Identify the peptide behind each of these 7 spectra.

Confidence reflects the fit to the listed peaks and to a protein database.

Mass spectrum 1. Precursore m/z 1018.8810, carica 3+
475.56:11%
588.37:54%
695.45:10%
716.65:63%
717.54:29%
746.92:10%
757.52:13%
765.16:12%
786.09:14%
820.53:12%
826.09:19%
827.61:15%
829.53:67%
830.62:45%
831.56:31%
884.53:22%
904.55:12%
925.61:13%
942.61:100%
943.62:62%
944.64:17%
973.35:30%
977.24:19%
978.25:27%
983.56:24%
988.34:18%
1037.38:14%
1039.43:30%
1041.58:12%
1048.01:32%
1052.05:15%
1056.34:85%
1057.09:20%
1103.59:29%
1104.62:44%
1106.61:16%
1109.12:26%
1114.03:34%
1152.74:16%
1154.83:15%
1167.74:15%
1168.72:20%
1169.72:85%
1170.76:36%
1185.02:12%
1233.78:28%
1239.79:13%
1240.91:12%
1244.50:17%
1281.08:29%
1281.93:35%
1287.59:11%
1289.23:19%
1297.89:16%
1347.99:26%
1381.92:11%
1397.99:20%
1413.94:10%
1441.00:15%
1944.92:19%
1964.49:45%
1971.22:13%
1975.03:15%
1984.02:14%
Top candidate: KGANPHLQDRDGAAPIHYAVQVGALQTVK
Est. probability: 90%
Modifications: none
Explained intensity: 28%
Cleavages seen: 7 of 28
Interpreted peaks:
475.56,y4
588.37,y5
716.65,y7 or b14++
765.16,b15++
829.53,b8-NH3
830.62,b8-NH3 13C
925.61,y9-H2O
1048.01,y20++
1056.34,b20++
1114.03,y11
1281.93,b25-H2O++
1413.94,y13

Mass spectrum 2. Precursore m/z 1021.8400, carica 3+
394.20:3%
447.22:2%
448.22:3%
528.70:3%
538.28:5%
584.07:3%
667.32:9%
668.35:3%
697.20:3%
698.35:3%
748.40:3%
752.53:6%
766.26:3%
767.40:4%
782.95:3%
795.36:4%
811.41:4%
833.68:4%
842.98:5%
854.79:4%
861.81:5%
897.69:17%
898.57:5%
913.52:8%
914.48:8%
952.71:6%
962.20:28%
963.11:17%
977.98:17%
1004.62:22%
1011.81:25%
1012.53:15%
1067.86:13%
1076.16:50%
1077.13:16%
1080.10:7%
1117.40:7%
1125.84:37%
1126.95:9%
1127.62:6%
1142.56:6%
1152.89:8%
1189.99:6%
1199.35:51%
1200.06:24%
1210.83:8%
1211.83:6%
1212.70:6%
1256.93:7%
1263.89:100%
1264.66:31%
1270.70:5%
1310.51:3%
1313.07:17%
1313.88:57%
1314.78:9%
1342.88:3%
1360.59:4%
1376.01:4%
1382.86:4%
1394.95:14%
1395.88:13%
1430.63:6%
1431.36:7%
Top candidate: GFAYVEFVEVEAVQEALQLNESELHGR
Est. probability: 99%
Modifications: none
Explained intensity: 47%
Cleavages seen: 11 of 26
Interpreted peaks:
538.28,b5
667.32,b6
668.35,b6 13C
698.35,y6
748.40,y13++
897.69,y16++
913.52,b8
962.20,y17++
1011.81,y18++
1076.16,y19++
1125.84,y20++
1199.35,y21++
1263.89,y22++
1270.70,b11
1313.07,y23++
1394.95,y24++

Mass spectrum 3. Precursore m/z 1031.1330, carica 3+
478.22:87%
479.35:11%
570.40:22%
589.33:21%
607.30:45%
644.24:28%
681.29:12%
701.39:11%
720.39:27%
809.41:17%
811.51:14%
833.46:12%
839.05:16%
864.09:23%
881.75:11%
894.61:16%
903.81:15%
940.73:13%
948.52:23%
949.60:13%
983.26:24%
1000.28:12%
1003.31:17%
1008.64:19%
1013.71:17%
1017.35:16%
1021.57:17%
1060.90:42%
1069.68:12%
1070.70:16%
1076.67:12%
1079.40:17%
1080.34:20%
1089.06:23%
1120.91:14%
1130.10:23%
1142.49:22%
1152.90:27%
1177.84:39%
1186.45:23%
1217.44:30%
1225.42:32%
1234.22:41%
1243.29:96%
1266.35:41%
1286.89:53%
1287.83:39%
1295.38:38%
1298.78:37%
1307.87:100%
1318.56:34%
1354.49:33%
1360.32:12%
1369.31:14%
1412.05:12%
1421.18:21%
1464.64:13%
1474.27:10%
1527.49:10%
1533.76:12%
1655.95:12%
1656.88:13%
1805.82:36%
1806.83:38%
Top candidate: IEAAATSGSGNQEDDDDEPIQDLLEPFSK
Est. probability: 90%
Modifications: none
Explained intensity: 59%
Cleavages seen: 14 of 28
Protein: UBP1-associated protein 2A (UBA2A, Q9LES2)
Interpreted peaks:
478.22,y4
479.35,y4 13C
589.33,y5-H2O
607.30,y5
644.24,b7
701.39,b8
720.39,y6
833.46,y7
839.05,b17++
903.81,b18++
948.52,y8
949.60,y8 13C
1003.31,y17++
1008.64,b20++
1076.67,y9
1120.91,b22-H2O++
1130.10,b22++
1152.90,y20++
1186.45,b23++
1234.22,b24-H2O++
1243.29,b24++
1286.89,y11
1287.83,y11 13C
1298.78,b25-H2O++
1307.87,b25++
1318.56,y24++
1354.49,y25++
1805.82,b18
1806.83,b18 13C

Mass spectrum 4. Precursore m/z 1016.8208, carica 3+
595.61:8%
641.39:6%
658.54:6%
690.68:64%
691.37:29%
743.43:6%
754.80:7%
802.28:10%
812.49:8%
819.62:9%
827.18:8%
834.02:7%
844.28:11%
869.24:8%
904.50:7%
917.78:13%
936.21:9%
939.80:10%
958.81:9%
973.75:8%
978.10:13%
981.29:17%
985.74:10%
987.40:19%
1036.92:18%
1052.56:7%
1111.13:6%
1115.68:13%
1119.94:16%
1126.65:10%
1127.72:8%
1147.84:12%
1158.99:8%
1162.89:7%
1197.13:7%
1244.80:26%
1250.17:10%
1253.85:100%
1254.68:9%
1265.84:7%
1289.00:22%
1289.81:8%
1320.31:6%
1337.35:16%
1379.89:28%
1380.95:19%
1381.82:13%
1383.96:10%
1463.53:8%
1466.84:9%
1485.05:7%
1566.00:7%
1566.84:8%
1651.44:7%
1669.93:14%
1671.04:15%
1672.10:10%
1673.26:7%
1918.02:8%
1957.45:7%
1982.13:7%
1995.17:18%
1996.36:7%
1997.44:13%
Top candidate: SAAENAPGLTLASEATGQPNM[Oxidation]SDLLEAVM[Oxidation]K
Est. probability: 90%
Modifications: oxidation on M21 and oxidation on M29
Explained intensity: 32%
Cleavages seen: 9 of 29
Interpreted peaks:
641.39,b7
690.68,y12++
754.80,y13++
819.62,y7
869.24,y16++
917.78,y8-NH3
1115.68,b23++
1119.94,y21++
1265.84,y11-NH3
1289.00,y25++
1379.89,y12
1380.95,y12 13C
1383.96,b15
1466.84,b16-H2O
1485.05,b16
1669.93,b18
1671.04,b18 13C

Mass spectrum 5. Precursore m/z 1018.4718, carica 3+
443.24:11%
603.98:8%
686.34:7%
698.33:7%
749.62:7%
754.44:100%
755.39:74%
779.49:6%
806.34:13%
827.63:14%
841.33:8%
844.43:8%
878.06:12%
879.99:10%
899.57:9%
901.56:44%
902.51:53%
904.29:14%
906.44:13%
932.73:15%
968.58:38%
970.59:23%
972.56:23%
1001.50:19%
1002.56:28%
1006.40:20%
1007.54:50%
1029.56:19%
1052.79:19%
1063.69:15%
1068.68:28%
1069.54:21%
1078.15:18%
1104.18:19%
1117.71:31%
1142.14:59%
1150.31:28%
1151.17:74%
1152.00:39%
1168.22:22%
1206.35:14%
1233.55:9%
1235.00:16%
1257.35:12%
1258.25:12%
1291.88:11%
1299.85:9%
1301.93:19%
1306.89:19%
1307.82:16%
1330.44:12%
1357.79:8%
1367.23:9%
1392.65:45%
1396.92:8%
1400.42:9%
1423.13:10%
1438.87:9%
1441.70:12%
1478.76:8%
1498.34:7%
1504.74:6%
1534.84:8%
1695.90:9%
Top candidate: KDTDLLTYYGETSYSEASGAFPDVGNPR
Est. probability: 90%
Modifications: none
Explained intensity: 20%
Cleavages seen: 9 of 27
Interpreted peaks:
443.24,y4
686.34,b6
754.44,y7
827.63,y16++
878.06,y17++
901.56,y8
972.56,y9
1029.56,y10
1052.79,y20++
1299.85,b11
1396.92,y26-H2O++

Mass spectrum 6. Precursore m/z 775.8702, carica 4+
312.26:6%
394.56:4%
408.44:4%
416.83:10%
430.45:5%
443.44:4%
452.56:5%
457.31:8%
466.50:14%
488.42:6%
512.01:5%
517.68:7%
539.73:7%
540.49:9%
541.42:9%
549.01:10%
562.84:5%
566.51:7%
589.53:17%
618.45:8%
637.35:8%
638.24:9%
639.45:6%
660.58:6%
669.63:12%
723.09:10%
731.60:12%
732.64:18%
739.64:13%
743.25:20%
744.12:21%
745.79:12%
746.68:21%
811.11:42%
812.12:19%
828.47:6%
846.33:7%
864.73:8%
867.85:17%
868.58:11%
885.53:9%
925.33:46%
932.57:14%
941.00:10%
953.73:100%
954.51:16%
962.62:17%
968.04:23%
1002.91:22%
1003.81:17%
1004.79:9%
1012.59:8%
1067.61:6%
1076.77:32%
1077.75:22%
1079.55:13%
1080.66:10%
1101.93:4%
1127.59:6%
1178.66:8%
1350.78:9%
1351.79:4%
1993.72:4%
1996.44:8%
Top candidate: QAEGPEHTVFVGDLAPDVTDHM[Oxidation]LTETFK
Est. probability: 90%
Modifications: oxidation on M22
Explained intensity: 41%
Cleavages seen: 8 of 27
Interpreted peaks:
312.26,b3-NH3
443.44,y7++
512.01,y8++
549.01,b10++
739.64,b21+++
811.11,y14++
885.53,y7
925.33,y16++
953.73,y17++
968.04,y26+++
1002.91,y18++
1067.61,y19-H2O++
1076.77,y19++
1079.55,b10-NH3
1080.66,b10-NH3 13C
1178.66,b11-NH3

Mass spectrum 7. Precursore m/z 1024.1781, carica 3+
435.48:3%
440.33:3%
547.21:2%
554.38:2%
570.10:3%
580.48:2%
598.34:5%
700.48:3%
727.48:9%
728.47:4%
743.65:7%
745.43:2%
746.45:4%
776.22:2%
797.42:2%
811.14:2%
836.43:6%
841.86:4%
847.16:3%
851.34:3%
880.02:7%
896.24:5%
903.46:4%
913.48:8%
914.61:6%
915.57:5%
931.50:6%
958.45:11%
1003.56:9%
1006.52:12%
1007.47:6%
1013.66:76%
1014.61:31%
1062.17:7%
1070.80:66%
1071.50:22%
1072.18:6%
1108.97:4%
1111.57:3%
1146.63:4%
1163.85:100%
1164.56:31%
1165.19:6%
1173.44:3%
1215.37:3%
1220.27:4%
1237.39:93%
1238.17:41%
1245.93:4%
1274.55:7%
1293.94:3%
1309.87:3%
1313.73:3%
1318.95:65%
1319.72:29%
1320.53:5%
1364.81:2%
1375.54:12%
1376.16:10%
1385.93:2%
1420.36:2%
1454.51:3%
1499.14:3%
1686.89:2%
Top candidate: TGYLYFWNPETNVTQYEKPTPSLPPK
Est. probability: 90%
Modifications: none
Explained intensity: 57%
Cleavages seen: 8 of 25
Protein: DEAD-box ATP-dependent RNA helicase 14 (RH14, Q8H136)
Interpreted peaks:
598.34,b5
727.48,b6-H2O
728.47,b6-H2O 13C
745.43,b6
836.43,y8
913.48,b7-H2O
914.61,b7-H2O 13C
931.50,b7
1013.66,y18++
1070.80,y19++
1163.85,y20++
1237.39,y21++
1318.95,y22++
1375.54,y23++
1686.89,b14

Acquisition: Sample: Arabidopsis thaliana. Proteins were proteolysed with trypsin. MS/MS acquired on LTQ Orbitrap Velos. Fragment m/z values are accurate only to about 0.5.